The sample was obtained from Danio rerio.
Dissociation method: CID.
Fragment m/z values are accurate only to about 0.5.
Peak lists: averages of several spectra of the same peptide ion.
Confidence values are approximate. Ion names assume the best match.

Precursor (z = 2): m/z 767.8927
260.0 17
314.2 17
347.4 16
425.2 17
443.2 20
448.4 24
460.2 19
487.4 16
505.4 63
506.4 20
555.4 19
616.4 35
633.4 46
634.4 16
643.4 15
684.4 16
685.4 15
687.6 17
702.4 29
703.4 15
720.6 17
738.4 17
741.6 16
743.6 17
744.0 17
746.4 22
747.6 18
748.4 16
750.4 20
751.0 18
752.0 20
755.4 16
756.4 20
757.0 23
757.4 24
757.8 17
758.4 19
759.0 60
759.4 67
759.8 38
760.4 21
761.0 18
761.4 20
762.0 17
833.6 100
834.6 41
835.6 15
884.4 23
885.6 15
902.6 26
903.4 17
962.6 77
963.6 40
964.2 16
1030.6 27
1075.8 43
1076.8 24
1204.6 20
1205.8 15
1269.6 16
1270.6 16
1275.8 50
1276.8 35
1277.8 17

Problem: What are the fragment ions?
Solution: 347.4 y3, 448.4 y4, 505.4 y5, 633.4 y6, 746.4 y7, 833.6 y8, 962.6 y9, 1075.8 y10, 1204.6 y11, 1275.8 y12, 460.2 b4, 702.4 b6, 902.6 b8, 1030.6 b9, 487.4 y5-H2O, 616.4 y6-NH3, 314.2 b3-NH3, 443.2 b4-NH3, 555.4 b5-H2O, 684.4 b6-H2O, 759.0 precursor-H2O^2, 506.4 y5 iso1, 634.4 y6 iso1, 703.4 b6 iso1, 834.6 y8 iso1, 903.4 b8 iso1, 963.6 y9 iso1, 1076.8 y10 iso1, 1276.8 y12 iso1

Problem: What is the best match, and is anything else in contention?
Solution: MQAELESLQGTVTK [firm, 99%]

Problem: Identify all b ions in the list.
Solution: b4, b6, b8 and b9.

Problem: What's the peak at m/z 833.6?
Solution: Peak m/z 833.6 -> y8: the last 8 residues (SLQGTVTK), charge 1+.